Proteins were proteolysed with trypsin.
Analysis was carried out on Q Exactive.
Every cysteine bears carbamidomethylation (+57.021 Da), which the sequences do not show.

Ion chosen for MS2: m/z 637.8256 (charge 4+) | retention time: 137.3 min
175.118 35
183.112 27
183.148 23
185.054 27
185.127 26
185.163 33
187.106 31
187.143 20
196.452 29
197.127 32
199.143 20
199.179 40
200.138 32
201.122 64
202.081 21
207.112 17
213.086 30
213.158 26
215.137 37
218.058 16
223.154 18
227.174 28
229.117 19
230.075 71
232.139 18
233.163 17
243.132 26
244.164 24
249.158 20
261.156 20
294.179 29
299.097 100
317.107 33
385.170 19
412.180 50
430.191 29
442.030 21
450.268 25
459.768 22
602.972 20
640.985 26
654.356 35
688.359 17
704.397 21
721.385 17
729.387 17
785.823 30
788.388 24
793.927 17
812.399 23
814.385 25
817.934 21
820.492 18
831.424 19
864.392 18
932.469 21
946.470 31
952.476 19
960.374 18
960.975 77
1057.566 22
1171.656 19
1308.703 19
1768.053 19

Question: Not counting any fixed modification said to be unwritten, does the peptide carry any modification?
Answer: No, nothing to report.

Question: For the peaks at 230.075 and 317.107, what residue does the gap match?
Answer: The two peaks differ by 87.032; this matches serine (S), residue mass 87.032.

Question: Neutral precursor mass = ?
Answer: 2547.273 Da, the result of (m/z minus 1.00728) times 4.

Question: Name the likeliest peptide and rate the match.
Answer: DNSLVVGGGDNNVHILDLEHGVFK (0.99)

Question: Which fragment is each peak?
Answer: {"197.127": "y3++", "202.081": "a2+", "230.075": "b2+", "294.179": "y2+", "299.097": "b3-H2O+", "317.107": "b3+", "412.180": "b4-H2O+", "430.191": "b4+", "450.268": "y4+", "602.972": "y16+++", "640.985": "y18+++", "654.356": "y11++", "817.934": "y14++", "932.469": "y17++", "960.975": "y18++", "1057.566": "y9+"}

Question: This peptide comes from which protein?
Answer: THO complex 6 (THOC6, A0A671WFV7), residues 162 to 185.

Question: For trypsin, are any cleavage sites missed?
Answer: No, none.

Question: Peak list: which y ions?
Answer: y2, y3, y4, y9, y11, y14, y16, y17 and y18.

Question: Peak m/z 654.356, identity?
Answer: The peak at m/z 654.356 is assigned to y11++, which represents the last 11 residues (HILDLEHGVFK), charge 2+.